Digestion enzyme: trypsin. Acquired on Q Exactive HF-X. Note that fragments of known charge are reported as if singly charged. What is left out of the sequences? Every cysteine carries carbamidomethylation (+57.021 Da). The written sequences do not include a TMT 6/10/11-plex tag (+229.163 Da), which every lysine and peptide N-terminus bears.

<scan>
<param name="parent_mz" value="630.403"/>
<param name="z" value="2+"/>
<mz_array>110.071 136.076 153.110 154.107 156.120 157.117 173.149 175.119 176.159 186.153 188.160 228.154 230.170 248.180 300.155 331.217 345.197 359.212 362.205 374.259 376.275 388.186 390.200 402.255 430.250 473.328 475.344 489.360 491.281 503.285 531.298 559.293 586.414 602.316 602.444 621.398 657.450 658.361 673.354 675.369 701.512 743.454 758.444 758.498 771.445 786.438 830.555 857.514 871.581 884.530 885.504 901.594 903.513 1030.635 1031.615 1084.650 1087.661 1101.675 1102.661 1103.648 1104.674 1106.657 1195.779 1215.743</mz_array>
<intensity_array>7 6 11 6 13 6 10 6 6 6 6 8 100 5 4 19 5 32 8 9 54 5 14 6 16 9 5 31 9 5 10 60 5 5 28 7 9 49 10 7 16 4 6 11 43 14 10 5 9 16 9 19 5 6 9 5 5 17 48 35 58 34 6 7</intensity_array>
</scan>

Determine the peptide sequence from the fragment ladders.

Neutral precursor mass: 1258.791 Da, from m/z 630.403 at charge 2+.

The y series is read from the C-terminus and starts from water plus a proton (19.018):
y1 376.275: +357.257 = K(+229.16)
y2 489.360: +113.085 = L/I
y3 602.444: +113.084 = L/I
y4 701.512: +99.068 = V
y5 830.555: +129.043 = E
y6 901.594: +71.039 = A
Gap between the last y ion and the whole peptide (MH+): 358.20 = E with the terminal +229.16

The b-ion series, read from the N-terminus, with a start of 1.007 (one proton):
b1 359.212: +358.205 = E with the terminal +229.16
b2 430.250: +71.038 = A
b3 559.293: +129.043 = E
b4 658.361: +99.068 = V
b5 771.445: +113.084 = L/I
b6 884.530: +113.085 = L/I
Remainder from the last b ion to MH+ minus water: 357.26 = K(+229.16)

Matched peptide: EAEVLLK. Calculated mass: 1258.790 Da. The mass differences alone cannot distinguish L from I.

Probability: 99%
Fragment ions: tag ion 230.17, b3 559.29, y1 376.28, b4 658.36, b5 771.45, b1 359.21, y2 489.36, y3 602.44, y6 901.59, a1 331.22, b2 430.25, b6 884.53, y4 701.51, a3 531.30, y5 830.56, prec-H2O^2 621.40, a2 402.26, a5 743.45, internal-AEV 300.16